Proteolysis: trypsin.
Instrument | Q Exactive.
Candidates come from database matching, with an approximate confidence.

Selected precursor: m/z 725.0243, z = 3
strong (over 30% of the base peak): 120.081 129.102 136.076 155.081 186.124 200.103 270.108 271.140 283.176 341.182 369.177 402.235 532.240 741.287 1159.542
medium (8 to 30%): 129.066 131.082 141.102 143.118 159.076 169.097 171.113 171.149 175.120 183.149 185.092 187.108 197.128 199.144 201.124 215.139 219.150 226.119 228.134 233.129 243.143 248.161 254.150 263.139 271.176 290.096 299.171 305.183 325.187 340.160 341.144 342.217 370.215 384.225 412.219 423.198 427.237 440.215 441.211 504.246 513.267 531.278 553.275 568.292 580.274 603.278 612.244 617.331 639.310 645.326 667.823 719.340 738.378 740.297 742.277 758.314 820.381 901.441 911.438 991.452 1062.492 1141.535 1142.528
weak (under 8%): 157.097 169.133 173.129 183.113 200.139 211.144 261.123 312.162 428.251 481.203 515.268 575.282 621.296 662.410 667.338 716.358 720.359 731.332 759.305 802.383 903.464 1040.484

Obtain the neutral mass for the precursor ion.
(m/z − 1.00728) × 3 = 2172.051 Da.

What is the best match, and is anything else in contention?
AGAVAPGDVYIPAGNTGMEPGKT - 99%

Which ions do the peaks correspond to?
b2: 129.066
Imm-Y: 136.076
b3: 200.103
int. APG: 226.119
int. GAV: 228.134
y2: 248.161
int. PGD: 270.108
a4: 271.176
int. PGK: 283.176
b4: 299.171
y3: 305.183
int. VAPG: 325.187
int. PAGN: 340.160
int. APGD: 341.144
int. PGDV: 369.177
y4-H2O: 384.225
y4: 402.235
int. EPGK: 412.219
int. PAGNT: 441.211
y5-H2O: 513.267
y5: 531.278
int. PGDVY: 532.240
y12 2+: 580.274
b8-H2O: 621.296
b8: 639.310
int. PGDVYI: 645.326
y7: 719.340
b9: 738.378
y8-H2O: 802.383
y8: 820.381
b10: 901.441
y10: 991.452
y11: 1062.492
y12-H2O: 1141.535
y12: 1159.542

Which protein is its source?
60S acidic ribosomal protein P0 (AA0117_g6900, A0A4Q4NG78, Alternaria alternata), residues 111 to 133 (shared; other genes: 2).